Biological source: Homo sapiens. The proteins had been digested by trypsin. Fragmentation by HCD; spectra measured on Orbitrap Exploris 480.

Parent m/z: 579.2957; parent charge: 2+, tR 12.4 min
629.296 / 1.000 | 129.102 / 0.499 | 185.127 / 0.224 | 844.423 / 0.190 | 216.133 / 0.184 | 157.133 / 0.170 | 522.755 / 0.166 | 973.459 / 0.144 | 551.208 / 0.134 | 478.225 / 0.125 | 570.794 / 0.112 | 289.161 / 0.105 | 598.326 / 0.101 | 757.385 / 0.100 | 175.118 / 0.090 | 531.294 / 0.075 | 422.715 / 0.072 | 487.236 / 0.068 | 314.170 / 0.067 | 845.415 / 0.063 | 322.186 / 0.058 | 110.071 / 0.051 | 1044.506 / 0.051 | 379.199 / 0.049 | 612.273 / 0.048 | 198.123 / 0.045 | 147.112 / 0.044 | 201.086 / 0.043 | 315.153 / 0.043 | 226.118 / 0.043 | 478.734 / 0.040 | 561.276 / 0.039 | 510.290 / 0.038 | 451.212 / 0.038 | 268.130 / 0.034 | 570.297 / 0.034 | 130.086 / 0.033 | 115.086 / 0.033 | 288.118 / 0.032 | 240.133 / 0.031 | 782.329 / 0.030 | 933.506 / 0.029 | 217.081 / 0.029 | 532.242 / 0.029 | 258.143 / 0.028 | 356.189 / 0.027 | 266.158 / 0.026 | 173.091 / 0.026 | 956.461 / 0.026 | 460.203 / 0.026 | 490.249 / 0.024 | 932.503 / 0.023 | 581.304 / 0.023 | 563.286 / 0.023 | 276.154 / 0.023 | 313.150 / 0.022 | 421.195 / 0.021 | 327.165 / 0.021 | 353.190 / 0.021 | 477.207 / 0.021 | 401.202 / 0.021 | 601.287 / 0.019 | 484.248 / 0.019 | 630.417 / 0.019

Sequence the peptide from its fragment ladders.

Precursor at m/z 579.2957 and 2+, hence neutral mass 1156.577 Da.

The y series is read from the C-terminus and starts from water plus a proton (19.018):
y1 175.118: +156.100 = R
y2 289.161: +114.043 = N
y4 532.242: +243.081 = a mass that would fit D + Q, or E + N, or G + W
y5 629.296: +97.054 = P
y6 757.385: +128.089 = K
y7 844.423: +87.038 = S
y8 973.459: +129.036 = E
y9 1044.506: +71.047 = A
Beyond the last y ion, up to the whole peptide (MH+): 113.08 = L/I

Beginning at a proton (1.007), read the b ions from the N-terminus:
b2 185.127: +184.120 = a mass that would fit A + L/I
b3 314.170: +129.043 = E
b4 401.202: +87.032 = S

Putting the steps together: LAESKP[243.081 Da]NR. This is not a full sequence. Mass does not tell L from I, so L stands for either.

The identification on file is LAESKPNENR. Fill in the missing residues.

243.081: NE, 243.086 by calculation
Its calculated mass is 1156.584 Da, and the precursor gives 1156.577.

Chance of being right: 99%
Annotated peaks: 629.296 -> y5, 185.127 -> b2, 844.423 -> y7, 216.133 -> int SK, 157.133 -> a2, 522.755 -> y9++, 973.459 -> y8, 478.225 -> y8-H2O++, 289.161 -> y2, 757.385 -> y6, 175.118 -> y1, 422.715 -> y7++, 487.236 -> y8++, 314.170 -> b3, 1044.506 -> y9, 379.199 -> y6++, 612.273 -> y5-NH3, 198.123 -> int SK-H2O, 201.086 -> int AE, 315.153 -> y5++, 570.297 -> p-H2O++, 288.118 -> int AES, 217.081 -> int ES, 532.242 -> y4, 173.091 -> int AE-CO, 401.202 -> b4